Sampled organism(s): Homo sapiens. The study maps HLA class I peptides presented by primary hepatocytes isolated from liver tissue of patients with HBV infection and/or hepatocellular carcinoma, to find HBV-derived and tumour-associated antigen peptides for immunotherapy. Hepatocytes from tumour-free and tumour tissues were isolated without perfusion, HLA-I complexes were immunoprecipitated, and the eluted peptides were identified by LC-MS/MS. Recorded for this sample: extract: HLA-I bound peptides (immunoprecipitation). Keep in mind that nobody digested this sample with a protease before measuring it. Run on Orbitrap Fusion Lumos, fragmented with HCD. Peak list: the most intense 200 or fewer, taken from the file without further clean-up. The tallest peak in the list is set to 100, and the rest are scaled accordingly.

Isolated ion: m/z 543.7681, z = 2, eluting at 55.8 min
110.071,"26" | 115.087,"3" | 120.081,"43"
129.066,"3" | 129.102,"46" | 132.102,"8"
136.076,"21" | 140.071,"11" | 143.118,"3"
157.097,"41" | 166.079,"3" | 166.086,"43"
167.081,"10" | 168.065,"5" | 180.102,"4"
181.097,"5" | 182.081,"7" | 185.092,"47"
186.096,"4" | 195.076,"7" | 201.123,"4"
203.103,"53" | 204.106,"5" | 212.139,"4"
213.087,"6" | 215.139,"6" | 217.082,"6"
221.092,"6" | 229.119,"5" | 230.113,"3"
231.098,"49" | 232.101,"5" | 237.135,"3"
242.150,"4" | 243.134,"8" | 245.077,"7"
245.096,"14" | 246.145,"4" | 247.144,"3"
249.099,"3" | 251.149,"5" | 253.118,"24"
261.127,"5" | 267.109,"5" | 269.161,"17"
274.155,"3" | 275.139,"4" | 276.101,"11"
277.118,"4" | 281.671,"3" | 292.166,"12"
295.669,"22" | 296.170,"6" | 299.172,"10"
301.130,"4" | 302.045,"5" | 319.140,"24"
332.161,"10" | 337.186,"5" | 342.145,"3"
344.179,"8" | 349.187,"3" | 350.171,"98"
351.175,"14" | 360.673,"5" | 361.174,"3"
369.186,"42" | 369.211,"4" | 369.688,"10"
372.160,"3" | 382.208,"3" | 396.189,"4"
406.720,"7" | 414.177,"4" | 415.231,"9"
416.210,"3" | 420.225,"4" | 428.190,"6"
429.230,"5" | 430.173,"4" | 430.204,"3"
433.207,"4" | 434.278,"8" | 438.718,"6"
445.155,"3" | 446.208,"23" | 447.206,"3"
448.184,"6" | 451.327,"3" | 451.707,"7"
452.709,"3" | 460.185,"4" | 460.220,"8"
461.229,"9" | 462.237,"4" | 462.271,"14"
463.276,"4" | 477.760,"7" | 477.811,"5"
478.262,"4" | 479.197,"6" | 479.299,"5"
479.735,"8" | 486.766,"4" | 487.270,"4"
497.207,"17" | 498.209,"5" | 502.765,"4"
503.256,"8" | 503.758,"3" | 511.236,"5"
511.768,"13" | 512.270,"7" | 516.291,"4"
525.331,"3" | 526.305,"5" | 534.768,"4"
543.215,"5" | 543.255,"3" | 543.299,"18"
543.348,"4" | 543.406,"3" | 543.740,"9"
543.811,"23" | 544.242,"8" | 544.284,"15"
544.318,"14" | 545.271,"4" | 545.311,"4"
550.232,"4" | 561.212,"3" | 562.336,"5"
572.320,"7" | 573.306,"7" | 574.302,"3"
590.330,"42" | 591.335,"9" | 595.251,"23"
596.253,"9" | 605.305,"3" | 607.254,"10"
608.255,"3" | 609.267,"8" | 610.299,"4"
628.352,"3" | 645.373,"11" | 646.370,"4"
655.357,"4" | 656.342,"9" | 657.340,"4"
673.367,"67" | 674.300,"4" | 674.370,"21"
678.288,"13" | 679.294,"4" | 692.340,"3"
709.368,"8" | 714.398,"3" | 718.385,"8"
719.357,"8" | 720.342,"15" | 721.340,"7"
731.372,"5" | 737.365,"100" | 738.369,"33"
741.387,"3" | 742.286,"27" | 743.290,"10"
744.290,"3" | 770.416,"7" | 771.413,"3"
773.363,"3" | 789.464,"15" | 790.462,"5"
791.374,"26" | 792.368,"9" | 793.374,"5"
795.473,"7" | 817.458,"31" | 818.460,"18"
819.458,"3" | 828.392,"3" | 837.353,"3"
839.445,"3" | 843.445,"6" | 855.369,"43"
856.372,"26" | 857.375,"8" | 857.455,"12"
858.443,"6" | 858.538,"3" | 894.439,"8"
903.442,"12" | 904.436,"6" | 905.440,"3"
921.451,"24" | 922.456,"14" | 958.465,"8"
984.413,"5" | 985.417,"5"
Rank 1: KYGIQM[Oxidation]PSF
Confidence: secure, 99%
Mods: oxidation on M6
Calculated mass: 1085.5216 Da
Precursor error: +0.1 ppm
Backbone bonds with an ion: 7 of 8
Protein: Ras GTPase-activating-like protein IQGAP2 (IQGAP2, Q13576)
Protein positions: 188-196
Taxon: Homo sapiens
Peaks accounted for: 120.08 Imm-F; 136.08 Imm-Y; 166.09 y1; 253.12 y2; 274.16 b2-18; 275.14 b2-17; 292.17 b2; 295.67 b5^2; 296.17 b5^2+i; 299.17 int(GIQ); 332.16 b3-17; 349.19 b3; 350.17 y3; 351.18 y3+i; 360.67 b6-17^2; 361.17 b6-17^2+i; 369.19 b6^2; 369.69 b6^2+i; 433.21 y4-64; 434.28 a4; 446.21 int(GIQM[Oxidation]); 460.19 int(QM[Oxidation]PS); 461.23 b8^2; 462.24 int(YGIQ); 462.27 b4; 463.28 b4+i; 479.20 y4-18; 497.21 y4; 498.21 y4+i; 511.77 prec-64^2; 512.27 prec-64^2+i; 534.77 prec-18^2; 562.34 a5; 572.32 b5-18; 573.31 b5-17; 590.33 b5; 591.34 b5+i; 607.25 y5-18; 608.26 y5-18+i; 673.37 b6-64; 674.37 b6-64+i; 709.37 a6; 719.36 b6-18; 720.34 b6-17; 721.34 b6-17+i; 731.37 y7-64; 737.37 b6; 738.37 b6+i; 770.42 b7-64; 771.41 b7-64+i; 857.46 b8-64; 894.44 y8-64; 903.44 b8-18; 921.45 b8; 922.46 b8+i
Probably co-isolated: TELM[Oxidation]FEHY (2+), giving 182.08 y1; 231.10 b2; 319.14 y2; 344.18 b3; 448.18 y3; 595.25 y4; 742.29 y5; 855.37 y6; 984.41 y7